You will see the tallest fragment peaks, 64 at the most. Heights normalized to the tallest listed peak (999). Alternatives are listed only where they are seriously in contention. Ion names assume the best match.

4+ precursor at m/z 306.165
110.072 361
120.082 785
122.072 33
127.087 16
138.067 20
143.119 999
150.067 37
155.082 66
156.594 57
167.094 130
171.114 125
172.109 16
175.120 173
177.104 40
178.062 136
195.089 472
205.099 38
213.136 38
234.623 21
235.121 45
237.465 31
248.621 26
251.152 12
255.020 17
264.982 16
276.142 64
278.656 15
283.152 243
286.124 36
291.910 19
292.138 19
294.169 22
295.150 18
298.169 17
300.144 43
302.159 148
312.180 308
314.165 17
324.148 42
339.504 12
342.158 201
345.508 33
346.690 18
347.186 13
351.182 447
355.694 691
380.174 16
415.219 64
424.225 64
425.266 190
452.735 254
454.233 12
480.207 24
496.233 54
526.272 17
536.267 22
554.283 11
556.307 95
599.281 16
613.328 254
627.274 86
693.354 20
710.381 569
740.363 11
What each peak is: 175.120 y1 | 312.180 y2 | 156.594 y2++ | 425.266 y3 | 213.136 y3++ | 556.307 y4 | 278.656 y4++ | 613.328 y5 | 710.381 y6 | 355.694 y6++ | 237.465 y6+++ | 424.225 y7++ | 283.152 y7+++ | 452.735 y8++ | 302.159 y8+++ | 526.272 y9++ | 351.182 y9+++ | 291.910 y10++++ | 171.114 b2 | 294.169 y2-H2O | 295.150 y2-NH3 | 693.354 y6-NH3 | 143.119 a2 | 127.087 int(PG-CO) | 155.082 int(PG) | 167.094 int(GH-CO) | 177.104 int(FG-CO) | 195.089 int(GH) | 205.099 int(FG) | 235.121 int(HP) | 251.152 int(LH) | 286.124 int(PGM) | 342.158 int(FGH) | 536.267 int(PGMLH) | 110.072 Imm-H | 120.082 Imm-F
Top hit: GLFGHPGMLHR
Confidence in the match: 0.99
Not ruled out: none
Modified residues: none; Chemical formula: C55H84N18O12S; Calculated mass: 1220.6237 Da; Taxon: Homo sapiens; Residues the ladder does not order: none

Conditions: Sample origin: Homo sapiens. Which fragmentation method? HCD.